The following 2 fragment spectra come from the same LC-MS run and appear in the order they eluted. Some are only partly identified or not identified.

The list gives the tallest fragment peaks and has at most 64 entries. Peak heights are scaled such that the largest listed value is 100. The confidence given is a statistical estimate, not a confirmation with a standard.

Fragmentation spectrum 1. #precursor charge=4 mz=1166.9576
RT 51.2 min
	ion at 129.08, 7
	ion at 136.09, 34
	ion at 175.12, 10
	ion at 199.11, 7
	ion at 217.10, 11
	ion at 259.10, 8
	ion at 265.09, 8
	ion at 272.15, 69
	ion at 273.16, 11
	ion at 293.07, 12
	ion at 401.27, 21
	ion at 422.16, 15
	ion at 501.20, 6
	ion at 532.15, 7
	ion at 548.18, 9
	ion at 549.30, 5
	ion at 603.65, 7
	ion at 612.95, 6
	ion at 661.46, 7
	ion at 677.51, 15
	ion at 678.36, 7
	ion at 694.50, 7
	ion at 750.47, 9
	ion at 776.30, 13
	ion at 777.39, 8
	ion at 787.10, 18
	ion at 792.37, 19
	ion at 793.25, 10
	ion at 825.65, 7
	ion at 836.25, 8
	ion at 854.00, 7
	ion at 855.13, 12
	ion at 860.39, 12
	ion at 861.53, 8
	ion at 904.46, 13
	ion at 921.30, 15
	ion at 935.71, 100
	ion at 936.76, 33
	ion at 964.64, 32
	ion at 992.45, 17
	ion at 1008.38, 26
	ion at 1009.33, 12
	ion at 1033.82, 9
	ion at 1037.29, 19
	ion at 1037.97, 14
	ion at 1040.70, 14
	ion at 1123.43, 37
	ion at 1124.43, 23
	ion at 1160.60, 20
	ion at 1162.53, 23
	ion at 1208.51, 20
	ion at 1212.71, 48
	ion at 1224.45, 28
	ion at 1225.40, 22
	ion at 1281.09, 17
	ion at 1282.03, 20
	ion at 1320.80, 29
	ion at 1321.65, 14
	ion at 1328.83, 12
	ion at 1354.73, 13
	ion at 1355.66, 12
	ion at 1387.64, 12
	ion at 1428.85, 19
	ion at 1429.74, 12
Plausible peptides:
- KNEEMEVMEVEDEGRSGEESESESEYEEYTDSEDEM(ox)EPR selected as M+1 (highly likely, 95%)
- KN(deam)EEMEVMEVEDEGRSGEESESESEYEEYTDSEDEM(ox)EPR (less likely, 5%)
The extra dalton could be deamidation or an isotope peak.
Elemental formula: C185H279N47O88S3; Explained intensity: 46%; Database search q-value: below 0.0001; Protein match: Microfibrillar-associated protein 1A (Mfap1a, C0HKD8)
Peaks accounted for, assuming the first:
	ion at 129.08, 7 (unassigned)
	ion at 136.09, 34 (Imm-Y)
	ion at 175.12, 10 (y1)
	ion at 199.11, 7 (unassigned)
	ion at 217.10, 11 (unassigned)
	ion at 259.10, 8 (unassigned)
	ion at 265.09, 8 (unassigned)
	ion at 272.15, 69 (y2)
	ion at 273.16, 11 (unassigned)
	ion at 293.07, 12 (unassigned)
	ion at 401.27, 21 (y3)
	ion at 422.16, 15 (unassigned)
	ion at 501.20, 6 (b4)
	ion at 532.15, 7 (unassigned)
	ion at 548.18, 9 (y4)
	ion at 549.30, 5 (unassigned)
	ion at 603.65, 7 (unassigned)
	ion at 612.95, 6 (y10++)
	ion at 661.46, 7 (unassigned)
	ion at 677.51, 15 (unassigned)
	ion at 678.36, 7 (unassigned)
	ion at 694.50, 7 (y11++)
	ion at 750.47, 9 (unassigned)
	ion at 776.30, 13 (unassigned)
	ion at 777.39, 8 (unassigned)
	ion at 787.10, 18 (unassigned)
	ion at 792.37, 19 (y6)
	ion at 793.25, 10 (y6 iso1)
	ion at 825.65, 7 (b14++)
	ion at 836.25, 8 (unassigned)
	ion at 854.00, 7 (unassigned)
	ion at 855.13, 12 (unassigned)
	ion at 860.39, 12 (b7)
	ion at 861.53, 8 (b7 iso1)
	ion at 904.46, 13 (unassigned)
	ion at 921.30, 15 (y7)
	ion at 935.71, 100 (unassigned)
	ion at 936.76, 33 (unassigned)
	ion at 964.64, 32 (unassigned)
	ion at 992.45, 17 (unassigned)
	ion at 1008.38, 26 (y8)
	ion at 1009.33, 12 (y8 iso1)
	ion at 1033.82, 9 (unassigned)
	ion at 1037.29, 19 (unassigned)
	ion at 1037.97, 14 (unassigned)
	ion at 1040.70, 14 (unassigned)
	ion at 1123.43, 37 (y9)
	ion at 1124.43, 23 (y9 iso1)
	ion at 1160.60, 20 (unassigned)
	ion at 1162.53, 23 (parent-H2O++++)
	ion at 1208.51, 20 (unassigned)
	ion at 1212.71, 48 (b21++)
	ion at 1224.45, 28 (y10)
	ion at 1225.40, 22 (y10 iso1)
	ion at 1281.09, 17 (unassigned)
	ion at 1282.03, 20 (unassigned)
	ion at 1320.80, 29 (b23++)
	ion at 1321.65, 14 (unassigned)
	ion at 1328.83, 12 (unassigned)
	ion at 1354.73, 13 (unassigned)
	ion at 1355.66, 12 (unassigned)
	ion at 1387.64, 12 (y11)
	ion at 1428.85, 19 (b25++)
	ion at 1429.74, 12 (unassigned)

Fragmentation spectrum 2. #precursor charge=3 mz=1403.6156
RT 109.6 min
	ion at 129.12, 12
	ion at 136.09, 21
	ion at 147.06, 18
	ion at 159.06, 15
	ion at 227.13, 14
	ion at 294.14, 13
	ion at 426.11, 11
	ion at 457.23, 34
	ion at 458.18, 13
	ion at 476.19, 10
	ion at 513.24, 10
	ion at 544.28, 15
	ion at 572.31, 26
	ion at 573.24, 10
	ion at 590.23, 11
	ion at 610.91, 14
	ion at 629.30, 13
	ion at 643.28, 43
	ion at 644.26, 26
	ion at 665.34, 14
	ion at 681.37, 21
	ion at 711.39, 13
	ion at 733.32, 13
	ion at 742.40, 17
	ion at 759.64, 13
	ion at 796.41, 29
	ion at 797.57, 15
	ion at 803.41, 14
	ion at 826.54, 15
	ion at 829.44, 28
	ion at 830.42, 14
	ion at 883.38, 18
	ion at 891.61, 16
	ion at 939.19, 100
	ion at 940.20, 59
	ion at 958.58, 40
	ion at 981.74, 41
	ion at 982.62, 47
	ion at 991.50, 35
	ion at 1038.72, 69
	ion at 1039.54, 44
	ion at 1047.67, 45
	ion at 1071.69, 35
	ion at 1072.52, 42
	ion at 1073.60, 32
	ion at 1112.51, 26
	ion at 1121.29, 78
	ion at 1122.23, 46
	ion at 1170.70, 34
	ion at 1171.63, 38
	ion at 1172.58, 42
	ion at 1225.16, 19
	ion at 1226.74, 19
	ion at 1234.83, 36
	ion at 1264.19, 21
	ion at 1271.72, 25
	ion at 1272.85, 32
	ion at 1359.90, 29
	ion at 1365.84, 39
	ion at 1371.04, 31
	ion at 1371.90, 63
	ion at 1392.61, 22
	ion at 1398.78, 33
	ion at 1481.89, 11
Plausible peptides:
- DQGSRHDS(ph)EQDNSDNNTIFVQGLGENVTIESVADYFK (about even, 55%)
- DQGSRHDSEQDNS(ph)DNNTIFVQGLGENVTIESVADYFK (less likely, 35%)
Too few site-determining ions to place the modification firmly.
Peaks accounted for, assuming the first:
	ion at 129.12, 12 (y1-H2O)
	ion at 136.09, 21 (Imm-Y)
	ion at 147.06, 18 (y1)
	ion at 159.06, 15 (unassigned)
	ion at 227.13, 14 (b2-NH3)
	ion at 294.14, 13 (y2)
	ion at 426.11, 11 (unassigned)
	ion at 457.23, 34 (y3)
	ion at 458.18, 13 (y3 iso1)
	ion at 476.19, 10 (unassigned)
	ion at 513.24, 10 (unassigned)
	ion at 544.28, 15 (b5)
	ion at 572.31, 26 (y4)
	ion at 573.24, 10 (y4 iso1)
	ion at 590.23, 11 (unassigned)
	ion at 610.91, 14 (b10++)
	ion at 629.30, 13 (unassigned)
	ion at 643.28, 43 (y5)
	ion at 644.26, 26 (unassigned)
	ion at 665.34, 14 (unassigned)
	ion at 681.37, 21 (b6)
	ion at 711.39, 13 (unassigned)
	ion at 733.32, 13 (unassigned)
	ion at 742.40, 17 (y6)
	ion at 759.64, 13 (unassigned)
	ion at 796.41, 29 (b7)
	ion at 797.57, 15 (b7 iso1)
	ion at 803.41, 14 (unassigned)
	ion at 826.54, 15 (b14++)
	ion at 829.44, 28 (y7)
	ion at 830.42, 14 (y7 iso1)
	ion at 883.38, 18 (b15++)
	ion at 891.61, 16 (b16-H3PO4++)
	ion at 939.19, 100 (unassigned)
	ion at 940.20, 59 (unassigned)
	ion at 958.58, 40 (y8)
	ion at 981.74, 41 (unassigned)
	ion at 982.62, 47 (unassigned)
	ion at 991.50, 35 (unassigned)
	ion at 1038.72, 69 (unassigned)
	ion at 1039.54, 44 (unassigned)
	ion at 1047.67, 45 (b18++)
	ion at 1071.69, 35 (unassigned)
	ion at 1072.52, 42 (unassigned)
	ion at 1073.60, 32 (unassigned)
	ion at 1112.51, 26 (unassigned)
	ion at 1121.29, 78 (b19++ or b20-H3PO4++)
	ion at 1122.23, 46 (unassigned)
	ion at 1170.70, 34 (b20++)
	ion at 1171.63, 38 (unassigned)
	ion at 1172.58, 42 (y10)
	ion at 1225.16, 19 (unassigned)
	ion at 1226.74, 19 (unassigned)
	ion at 1234.83, 36 (b21++)
	ion at 1264.19, 21 (unassigned)
	ion at 1271.72, 25 (y11)
	ion at 1272.85, 32 (unassigned)
	ion at 1359.90, 29 (unassigned)
	ion at 1365.84, 39 (unassigned)
	ion at 1371.04, 31 (parent-H3PO4+++)
	ion at 1371.90, 63 (unassigned)
	ion at 1392.61, 22 (unassigned)
	ion at 1398.78, 33 (unassigned)
	ion at 1481.89, 11 (unassigned)

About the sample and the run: Taxonomy: Mus musculus. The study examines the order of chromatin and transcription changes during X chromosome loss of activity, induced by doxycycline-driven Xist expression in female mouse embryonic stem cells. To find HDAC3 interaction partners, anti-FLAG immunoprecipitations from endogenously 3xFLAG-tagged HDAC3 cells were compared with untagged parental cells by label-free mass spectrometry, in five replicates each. Experimental condition: strain: TX1072 female embryonic stem cell line or derived clone; material: embryonic stem cell nuclear extract; extract: anti-FLAG immunoprecipitation, on-bead digest. Proteins were digested with trypsin. Fragmentation: HCD; instrument: Orbitrap Fusion. Expect fragment mass errors of up to 0.5 m/z.